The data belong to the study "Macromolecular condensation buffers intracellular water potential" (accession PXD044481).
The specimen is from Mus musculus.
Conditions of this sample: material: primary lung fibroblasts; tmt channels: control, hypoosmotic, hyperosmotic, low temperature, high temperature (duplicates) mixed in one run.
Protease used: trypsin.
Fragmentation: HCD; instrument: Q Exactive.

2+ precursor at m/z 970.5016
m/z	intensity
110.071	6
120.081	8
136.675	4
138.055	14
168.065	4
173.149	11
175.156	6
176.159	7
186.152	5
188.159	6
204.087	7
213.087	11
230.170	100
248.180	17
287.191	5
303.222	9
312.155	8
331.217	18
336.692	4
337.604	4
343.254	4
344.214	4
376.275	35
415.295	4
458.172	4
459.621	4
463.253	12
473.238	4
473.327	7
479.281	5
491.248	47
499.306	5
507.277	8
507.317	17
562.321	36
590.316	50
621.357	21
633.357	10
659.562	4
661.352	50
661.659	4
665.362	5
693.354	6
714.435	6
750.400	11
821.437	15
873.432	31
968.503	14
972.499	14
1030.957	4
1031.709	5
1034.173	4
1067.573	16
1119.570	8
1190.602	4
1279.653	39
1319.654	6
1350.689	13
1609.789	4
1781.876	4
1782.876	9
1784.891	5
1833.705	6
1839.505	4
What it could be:
* [TMT6plex]-TC[Carbamidomethyl]VAPDVFAENMK[TMT6plex] | 99%
Mods: a TMT 6/10/11-plex tag on the N-terminus, carbamidomethylation on C2 and a TMT 6/10/11-plex tag on K13
Molecular formula: C79[13C]8H140N18[15N]2O25S2
Calculated monoisotopic mass: 1938.9949 Da
Intensity explained: 75%
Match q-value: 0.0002
Precursor neutral mass: 1938.989 Da
Residues the ladder does not order: P5-D6
Peak identities:
ion	m/z
y1	376.275
y2	507.317
y3	621.357
y4	750.400
y5	821.437
y6	968.503
y7	1067.573
y9	1279.653
y10	1350.689
y12	1609.789
b1	331.217
b2	491.248
b3	590.316
b4	661.352
b6	873.432
b7	972.499
b8	1119.570
b9	1190.602
b10	1319.654
b2-H2O	473.238
a1	303.222
a2	463.253
a3	562.321
a4	633.357
PD internal	213.087
PDV internal	312.155
F immonium	120.081
intact tag	230.170